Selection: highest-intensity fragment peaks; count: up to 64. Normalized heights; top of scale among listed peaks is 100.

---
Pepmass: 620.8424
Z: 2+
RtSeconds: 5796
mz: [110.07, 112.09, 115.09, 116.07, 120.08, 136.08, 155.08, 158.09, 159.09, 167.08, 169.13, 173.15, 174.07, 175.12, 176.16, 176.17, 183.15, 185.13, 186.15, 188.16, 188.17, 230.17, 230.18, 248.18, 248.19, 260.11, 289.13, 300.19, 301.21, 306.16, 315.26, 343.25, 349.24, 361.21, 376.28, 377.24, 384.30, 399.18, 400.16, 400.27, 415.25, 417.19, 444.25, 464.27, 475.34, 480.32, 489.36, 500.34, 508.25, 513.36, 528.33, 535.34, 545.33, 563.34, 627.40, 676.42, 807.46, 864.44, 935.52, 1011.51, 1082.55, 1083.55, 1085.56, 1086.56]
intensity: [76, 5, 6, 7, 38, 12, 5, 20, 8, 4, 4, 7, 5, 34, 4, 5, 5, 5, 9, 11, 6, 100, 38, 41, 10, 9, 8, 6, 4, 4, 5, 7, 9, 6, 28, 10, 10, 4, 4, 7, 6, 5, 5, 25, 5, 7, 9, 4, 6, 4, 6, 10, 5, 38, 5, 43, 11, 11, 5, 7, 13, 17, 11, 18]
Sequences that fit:
1. [TMT6plex]-FSVLMQMR - 0.99
Monoisotopic mass: 1239.6671 Da
Matched intensity: 45%
Backbone bonds with an ion: 7 of 7
Protein match: Tudor-interacting repair regulator protein (NUDT16L1, Q9BRJ7)
Location: 48-55
Species: Homo sapiens
Precursor neutral mass: 1239.670 Da
Annotated peaks: 112.09 (R-NH3 immonium); 120.08 (F immonium); 158.09 (y1-NH3); 175.12 (y1); 230.17 (intact tag); 289.13 (y2-NH3); 300.19 (int SVL); 306.16 (y2); 349.24 (a1); 377.24 (b1); 417.19 (y3-NH3); 464.27 (b2); 535.34 (a3); 545.33 (b3-H2O); 563.34 (b3); 676.42 (b4); 807.46 (b5); 864.44 (y7); 935.52 (b6)

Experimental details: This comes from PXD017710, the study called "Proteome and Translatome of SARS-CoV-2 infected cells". The sample derives from Homo sapiens. The sample: run type: fraction series; material: cells; fraction: 8. Protease: trypsin. Instrument used: Q Exactive HF. Fragmentation used: HCD.